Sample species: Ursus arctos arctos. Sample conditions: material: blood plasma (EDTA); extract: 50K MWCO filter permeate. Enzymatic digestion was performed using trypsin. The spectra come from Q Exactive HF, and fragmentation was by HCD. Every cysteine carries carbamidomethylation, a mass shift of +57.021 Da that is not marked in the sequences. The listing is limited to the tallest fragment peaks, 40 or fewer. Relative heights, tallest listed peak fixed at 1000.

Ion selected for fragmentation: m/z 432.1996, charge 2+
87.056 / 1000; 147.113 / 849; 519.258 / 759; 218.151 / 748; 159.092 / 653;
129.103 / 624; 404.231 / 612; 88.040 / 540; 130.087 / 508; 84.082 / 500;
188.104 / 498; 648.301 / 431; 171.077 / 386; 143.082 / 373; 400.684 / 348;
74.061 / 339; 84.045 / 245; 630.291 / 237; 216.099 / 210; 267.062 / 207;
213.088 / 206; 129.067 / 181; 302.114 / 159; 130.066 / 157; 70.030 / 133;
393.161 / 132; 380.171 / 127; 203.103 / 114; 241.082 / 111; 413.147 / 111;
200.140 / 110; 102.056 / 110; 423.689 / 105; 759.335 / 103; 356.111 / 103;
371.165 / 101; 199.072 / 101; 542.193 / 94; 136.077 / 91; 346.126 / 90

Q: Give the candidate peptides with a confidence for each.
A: NTEDWAK (prob. 0.99)

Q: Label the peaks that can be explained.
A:
- a1, 87.056
- y1, 147.113
- y4, 519.258
- y2, 218.151
- immonium W, 159.092
- y1-H2O, 129.103
- y3, 404.231
- immonium D, 88.040
- y1-NH3, 130.087
- immonium K-NH3, 84.082
- a2, 188.104
- y5, 648.301
- immonium T, 74.061
- immonium E-H2O, 84.045
- y5-H2O, 630.291
- b2, 216.099
- int. DW, 302.114
- y2-H2O, 200.140
- immonium E, 102.056
- precursor-NH3++, 423.689
- b2-NH3, 199.072
- int. TED, 346.126

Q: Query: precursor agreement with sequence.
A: Theoretical m/z 432.1983; mass error +3.0 ppm.

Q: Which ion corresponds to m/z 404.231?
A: The annotation at m/z 404.231 is y3, which stands for the last 3 residues (WAK), charge 1+.